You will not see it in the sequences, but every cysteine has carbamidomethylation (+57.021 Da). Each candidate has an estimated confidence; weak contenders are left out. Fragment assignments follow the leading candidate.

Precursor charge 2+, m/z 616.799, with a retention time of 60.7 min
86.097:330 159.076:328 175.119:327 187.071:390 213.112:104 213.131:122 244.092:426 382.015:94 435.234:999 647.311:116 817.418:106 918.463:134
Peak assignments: 175.119 (y1+ +R), 435.234 (y3+ +PY), 647.311 (y5+ +PD), 817.418 (y7+ +GL), 918.463 (y8+ +T), 187.071 (b2+ +DA), 244.092 (b3+ +G), 159.076 (a2+), 86.097 (Imm-L/I)
Proposed sequence: DAGATGLPDPYR
How sure: confident
Molecular formula: C53H81N15O19 | Share of listed intensity explained: 91% | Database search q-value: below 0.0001

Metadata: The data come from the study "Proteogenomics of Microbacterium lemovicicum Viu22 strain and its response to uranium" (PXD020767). In terms of species, the sample is from Microbacterium sp. LEw-1055. Sample conditions: strain: Viu22. Proteolysis was carried out with trypsin. Which instrument? Q Exactive HF.